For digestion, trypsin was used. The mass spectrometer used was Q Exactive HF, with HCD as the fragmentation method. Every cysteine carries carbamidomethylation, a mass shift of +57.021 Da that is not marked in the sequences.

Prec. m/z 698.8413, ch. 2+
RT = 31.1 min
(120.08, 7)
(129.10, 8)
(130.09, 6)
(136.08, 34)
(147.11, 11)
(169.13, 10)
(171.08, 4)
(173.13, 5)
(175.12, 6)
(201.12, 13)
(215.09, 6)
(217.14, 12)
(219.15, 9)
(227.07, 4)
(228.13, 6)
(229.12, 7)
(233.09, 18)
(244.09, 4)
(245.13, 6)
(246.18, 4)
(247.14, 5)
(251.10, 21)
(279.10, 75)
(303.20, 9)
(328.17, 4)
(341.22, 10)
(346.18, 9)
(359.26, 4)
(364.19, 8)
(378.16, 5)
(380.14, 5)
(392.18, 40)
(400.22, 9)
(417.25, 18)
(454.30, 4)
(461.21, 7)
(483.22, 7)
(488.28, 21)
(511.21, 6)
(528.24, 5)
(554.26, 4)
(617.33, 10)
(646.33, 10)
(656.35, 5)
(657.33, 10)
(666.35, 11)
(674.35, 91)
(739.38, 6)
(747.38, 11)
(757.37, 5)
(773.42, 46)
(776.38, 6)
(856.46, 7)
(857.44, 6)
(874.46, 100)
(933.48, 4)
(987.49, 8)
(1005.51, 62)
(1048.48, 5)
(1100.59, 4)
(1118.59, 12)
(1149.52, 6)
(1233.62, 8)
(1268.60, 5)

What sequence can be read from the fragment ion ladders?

Taking the precursor at m/z 698.8413 with its charge of 2+, we get a neutral mass of 1395.668 Da.

The y ladder begins at 19.018 (water plus a proton) and is read from the C-terminus:
y1 147.11: +128.09 = K
y2 246.18: +99.07 = V
y3 303.20: +57.02 = G
y4 417.25: +114.05 = N
y5 488.28: +71.03 = A
y6 617.33: +129.05 = E
y7 674.35: +57.02 = G
y8 773.42: +99.07 = V
y9 874.46: +101.04 = T
y10 1005.51: +131.05 = M
y11 1118.59: +113.08 = L/I
y12 1233.62: +115.03 = D
Delta (MH+ - last y): 163.06 = Y

The b series goes from the N-terminus, and its starting value is a proton (1.007):
b2 279.10: +278.09 = a gap that may be D + Y, or F + M, or M + M(+15.99) (this step gives no order)
b3 392.18: +113.08 = L/I

With a calculated mass of 1395.670 Da, YDIMTVGEANGVK is the matched peptide. The steps do not tell L from I, so the letters chosen there are not shown by the ladders.

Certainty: 0.99
Identified fragments: y9 874.46 | y7 674.35 | b2 279.10 | y10 1005.51 | y8 773.42 | b3 392.18 | imm(Y) 136.08 | y5 488.28 | a2 251.10 | internal MT 233.09 | y4 417.25 | internal TV 201.12 | y11 1118.59 | internal IM-CO 217.14 | y1 147.11 | y6 617.33 | internal IMT 346.18 | y3 303.20 | y4-NH3 400.22 | y12 1233.62 | y1-H2O 129.10 | y10-H2O 987.49 | a3 364.19 | internal DIMT 461.21 | y9-H2O 856.46 | internal DI 229.12 | internal IM 245.13 | y9-NH3 857.44 | y1-NH3 130.09 | internal MT-H2O 215.09 | internal TV-CO 173.13 | internal IMT-H2O 328.17 | y2 246.18